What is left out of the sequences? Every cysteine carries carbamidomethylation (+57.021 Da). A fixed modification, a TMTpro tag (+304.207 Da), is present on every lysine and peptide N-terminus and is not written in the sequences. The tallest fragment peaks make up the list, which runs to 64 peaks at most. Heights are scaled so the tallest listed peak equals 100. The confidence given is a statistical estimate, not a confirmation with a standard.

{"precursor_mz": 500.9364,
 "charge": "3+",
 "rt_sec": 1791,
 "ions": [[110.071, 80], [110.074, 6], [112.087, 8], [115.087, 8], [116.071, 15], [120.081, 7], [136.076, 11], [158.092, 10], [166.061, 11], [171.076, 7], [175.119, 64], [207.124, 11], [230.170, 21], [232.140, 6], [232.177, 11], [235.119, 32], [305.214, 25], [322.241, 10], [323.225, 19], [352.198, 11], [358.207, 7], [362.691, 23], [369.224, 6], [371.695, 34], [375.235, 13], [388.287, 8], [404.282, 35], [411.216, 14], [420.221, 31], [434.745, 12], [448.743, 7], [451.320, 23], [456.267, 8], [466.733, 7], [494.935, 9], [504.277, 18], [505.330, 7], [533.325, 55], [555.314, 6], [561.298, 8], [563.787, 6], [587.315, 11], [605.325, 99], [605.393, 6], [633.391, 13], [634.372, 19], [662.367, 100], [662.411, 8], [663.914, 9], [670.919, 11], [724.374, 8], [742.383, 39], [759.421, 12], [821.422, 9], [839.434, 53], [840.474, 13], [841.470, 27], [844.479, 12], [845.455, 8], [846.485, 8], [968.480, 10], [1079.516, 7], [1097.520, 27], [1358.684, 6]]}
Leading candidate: VEEPHTETVR, confident
Mods: only the fixed ones; Mass error: -2.1 ppm; Protein: Alpha-2-macroglobulin (A2M, P01023); Location: 723-732; Protein's organism: Homo sapiens; Precursor neutral mass: 1499.787 Da; Cleavage: one end was not made by the enzyme
Peak annotations:
mz,ion
110.071,immonium H
112.087,immonium R-NH3
158.092,y1-NH3
175.119,y1
207.124,internal-PH-CO
235.119,internal-PH
305.214,tag ion
358.207,y3-NH3
362.691,y6-H2O^2+
371.695,y6^2+
375.235,y3
404.282,b1
411.216,y7-H2O^2+
420.221,y7^2+
448.743,b5^2+
494.935,parent-H2O^3+
504.277,y4
505.330,a2
533.325,b2
563.787,b7^2+
587.315,y5-H2O
605.325,y5
634.372,a3
662.367,b3
724.374,y6-H2O
742.383,y6
759.421,b4
821.422,y7-H2O
839.434,y7
968.480,y8
1079.516,y9-H2O
1097.520,y9

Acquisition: The biological source of the sample is Homo sapiens. Proteins were digested with trypsin. Which instrument and fragmentation? Orbitrap Exploris 480 and HCD.